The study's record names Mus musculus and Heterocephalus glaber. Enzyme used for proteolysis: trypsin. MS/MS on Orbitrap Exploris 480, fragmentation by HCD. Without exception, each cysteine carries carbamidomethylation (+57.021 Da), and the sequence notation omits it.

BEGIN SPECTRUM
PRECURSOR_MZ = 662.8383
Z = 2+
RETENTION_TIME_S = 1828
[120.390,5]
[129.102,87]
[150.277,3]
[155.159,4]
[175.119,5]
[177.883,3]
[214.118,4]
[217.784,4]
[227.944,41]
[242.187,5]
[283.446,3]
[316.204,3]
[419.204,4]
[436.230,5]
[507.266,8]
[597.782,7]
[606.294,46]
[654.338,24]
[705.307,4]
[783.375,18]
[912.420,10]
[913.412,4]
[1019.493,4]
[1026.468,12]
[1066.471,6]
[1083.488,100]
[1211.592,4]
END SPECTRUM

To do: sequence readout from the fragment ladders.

The precursor at m/z 662.8383, charge 2+, has a neutral mass of 1323.662 Da.

From a start of water plus a proton (19.018), the y ions read from the C-terminal end:
y1 175.119: +156.101 = R
y3 436.230: +261.111 = a gap that could be F + N
y4 507.266: +71.036 = A
y5 654.338: +147.072 = F
y6 783.375: +129.037 = E
y7 912.420: +129.045 = E
y8 1026.468: +114.048 = N
y9 1083.488: +57.020 = G
y10 1211.592: +128.104 = K
Gap between the last y ion and the whole peptide (MH+): 113.08 = L/I

These singly charged ions give only part of the sequence: LKGNEEFA[261.111]R. L stands for leucine or isoleucine, which have the same mass.

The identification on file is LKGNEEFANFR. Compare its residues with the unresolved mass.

Gap 261.111 -> NF (261.111)
The whole peptide comes to 1323.657 Da, against 1323.662 measured.

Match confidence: 99%
Fragment matches: [(175.119, "y1+"), (242.187, "b2+"), (419.204, "y3-NH3+"), (436.230, "y3+"), (507.266, "y4+"), (597.782, "y10-NH3++"), (606.294, "y10++"), (654.338, "y5+"), (783.375, "y6+"), (912.420, "y7+"), (1026.468, "y8+"), (1066.471, "y9-NH3+"), (1083.488, "y9+"), (1211.592, "y10+")]